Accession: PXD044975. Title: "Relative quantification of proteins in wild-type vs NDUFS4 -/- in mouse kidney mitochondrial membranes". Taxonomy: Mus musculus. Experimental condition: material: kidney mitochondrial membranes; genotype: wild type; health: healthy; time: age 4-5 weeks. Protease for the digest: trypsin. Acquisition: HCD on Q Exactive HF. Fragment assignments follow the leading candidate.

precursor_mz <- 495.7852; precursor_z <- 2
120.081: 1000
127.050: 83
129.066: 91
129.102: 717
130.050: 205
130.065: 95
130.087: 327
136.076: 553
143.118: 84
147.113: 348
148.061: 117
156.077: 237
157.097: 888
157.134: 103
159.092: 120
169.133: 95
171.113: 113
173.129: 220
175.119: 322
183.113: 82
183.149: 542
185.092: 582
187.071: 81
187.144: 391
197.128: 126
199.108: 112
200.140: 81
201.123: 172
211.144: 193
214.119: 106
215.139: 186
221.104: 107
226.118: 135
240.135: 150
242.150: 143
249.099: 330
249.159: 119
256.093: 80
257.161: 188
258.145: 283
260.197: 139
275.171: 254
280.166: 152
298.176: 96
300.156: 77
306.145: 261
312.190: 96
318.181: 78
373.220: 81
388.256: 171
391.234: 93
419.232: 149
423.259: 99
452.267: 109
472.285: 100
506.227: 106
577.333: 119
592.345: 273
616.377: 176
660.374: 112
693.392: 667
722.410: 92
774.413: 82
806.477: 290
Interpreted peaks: imm(F) 120.081, y1-H2O 129.102, y1-NH3 130.087, y1 147.113, a2 157.097, b2 185.092, y2-H2O 257.161, y2-NH3 258.145, y2 275.171, b3-H2O 280.166, b3 298.176, int TGF 306.145, int PIT 312.190, int GFL 318.181, y3 388.256, y8++ 452.267, y5 592.345, y6 693.392, y7 806.477
Possible identities:
1) SPITGFLQK - 0.99
Formula: C46H75N11O13
Calculated monoisotopic mass: 989.5546 Da
Precursor mass error: +1.3 ppm
Matched intensity: 49%
Backbone bonds with an ion: 7 of 8
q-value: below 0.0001
Observed mass: 989.556 Da
Peptide ends: one end was not made by the enzyme
Order not fixed by the main ion series: G5-F6